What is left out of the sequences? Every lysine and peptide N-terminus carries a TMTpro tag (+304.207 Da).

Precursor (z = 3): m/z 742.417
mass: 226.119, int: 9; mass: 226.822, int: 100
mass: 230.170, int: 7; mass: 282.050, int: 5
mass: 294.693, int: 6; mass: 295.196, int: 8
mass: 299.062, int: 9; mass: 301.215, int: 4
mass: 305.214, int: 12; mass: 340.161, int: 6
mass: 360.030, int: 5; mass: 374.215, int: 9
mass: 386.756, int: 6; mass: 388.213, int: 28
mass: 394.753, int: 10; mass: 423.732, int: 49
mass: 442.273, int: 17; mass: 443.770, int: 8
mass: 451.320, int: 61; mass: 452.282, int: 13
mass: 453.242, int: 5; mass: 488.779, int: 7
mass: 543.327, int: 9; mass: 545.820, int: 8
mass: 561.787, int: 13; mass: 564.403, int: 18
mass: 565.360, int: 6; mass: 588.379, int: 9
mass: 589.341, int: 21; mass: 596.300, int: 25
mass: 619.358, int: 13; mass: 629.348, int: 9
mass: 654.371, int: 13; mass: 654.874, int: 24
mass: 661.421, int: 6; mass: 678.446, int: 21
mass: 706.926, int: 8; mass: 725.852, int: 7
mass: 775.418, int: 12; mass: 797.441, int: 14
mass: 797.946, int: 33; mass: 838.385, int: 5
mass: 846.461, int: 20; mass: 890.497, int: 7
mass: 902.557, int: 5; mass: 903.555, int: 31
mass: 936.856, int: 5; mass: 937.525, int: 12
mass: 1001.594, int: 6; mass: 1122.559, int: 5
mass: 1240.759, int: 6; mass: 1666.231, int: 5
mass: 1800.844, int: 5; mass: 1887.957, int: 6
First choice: HFWAFESLPQNIK
Conf.: 99%
Modifications: only the fixed ones; Molecular formula: C94[13C]14H159N21[15N]4O25; Monoisotopic mass: 2224.2290 Da; Cleavages seen: 9 of 12; Protein: Protein nucleotidyltransferase YdiU (ydiU, Q6MM45); Position in protein: 83-95; Species: Bdellovibrio bacteriovorus; Observed mass: 2224.229 Da; Stretches of unproven order: F5-E6, S7-L8, P9-Q10
Ions assigned: y1 = 451.320, b4²⁺ = 423.732, y5 = 903.555, b3²⁺ = 388.213, b7-H2O²⁺ = 596.300, y3 = 678.446, b2 = 589.341, b4 = 846.461, y2 = 564.403, b1 = 442.273, y5²⁺ = 452.282, b6²⁺ = 561.787, tag ion = 305.214, b3 = 775.418, int PQ = 226.119, y5-NH3²⁺ = 443.770, int PQN = 340.161, y3-NH3 = 661.421, b6 = 1122.559, int LPQN = 453.242

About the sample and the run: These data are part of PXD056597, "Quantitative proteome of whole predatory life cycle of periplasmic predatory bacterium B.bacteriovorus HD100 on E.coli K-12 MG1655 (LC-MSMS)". Species: Bdellovibrio bacteriovorus HD100. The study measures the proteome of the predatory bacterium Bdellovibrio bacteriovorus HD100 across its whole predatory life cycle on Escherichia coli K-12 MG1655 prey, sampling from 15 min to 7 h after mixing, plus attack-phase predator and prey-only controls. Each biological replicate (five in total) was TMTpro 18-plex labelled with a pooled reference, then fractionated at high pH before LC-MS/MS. Recorded for this sample: strain: HD100 and K-12 MG1655; material: cell pellet; genotype: wild type; medium: Ca/HEPES buffer. Digested with trypsin. For these measurements the instrument was Orbitrap Fusion Lumos.